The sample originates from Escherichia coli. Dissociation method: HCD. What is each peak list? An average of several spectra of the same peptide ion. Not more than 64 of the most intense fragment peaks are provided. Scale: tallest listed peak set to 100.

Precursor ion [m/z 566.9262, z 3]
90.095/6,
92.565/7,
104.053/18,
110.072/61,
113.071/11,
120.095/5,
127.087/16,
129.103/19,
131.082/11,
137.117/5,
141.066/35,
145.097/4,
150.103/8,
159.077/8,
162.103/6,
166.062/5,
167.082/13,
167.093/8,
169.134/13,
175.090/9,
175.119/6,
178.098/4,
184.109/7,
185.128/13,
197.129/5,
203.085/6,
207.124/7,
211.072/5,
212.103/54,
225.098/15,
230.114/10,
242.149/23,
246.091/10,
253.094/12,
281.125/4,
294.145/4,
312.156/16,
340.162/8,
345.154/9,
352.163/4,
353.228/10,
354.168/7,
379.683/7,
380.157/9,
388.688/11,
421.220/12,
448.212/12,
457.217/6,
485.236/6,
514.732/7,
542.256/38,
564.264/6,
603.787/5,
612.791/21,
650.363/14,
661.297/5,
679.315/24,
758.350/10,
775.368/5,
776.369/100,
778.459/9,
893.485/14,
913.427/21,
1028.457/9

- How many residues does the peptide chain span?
  The peptide is 17 residues long.

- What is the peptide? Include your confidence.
  GTAMNPVDHPHGGGEGR(+10)
Match confidence: firm, 99%
Close rivals: none in contention

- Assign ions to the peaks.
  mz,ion
776.369,y8
110.072,immonium H
212.103,b3-H2O
542.256,y6
141.066,b2-H2O
679.315,y7
242.149,y2
612.791,y12++
913.427,y9
104.053,immonium M
312.156,internal PVD
225.098,internal DH-CO
169.134,internal PV-CO
185.128,y1
253.094,internal DH
448.212,y9-H2O++
388.688,y8++
131.082,a2
230.114,b3
246.091,internal MN
1028.457,y10
175.090,internal AM-CO
159.077,b2
340.162,y7++
354.168,y3-NH3
379.683,y8-H2O++
514.732,y10++
485.236,y5
564.264,y11++
203.085,internal AM
457.217,y9++
603.787,y12-H2O++
197.129,internal PV
352.163,internal VDH

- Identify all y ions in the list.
  y1, y2, y5, y6, y7, y8, y9, y10, y11 and y12.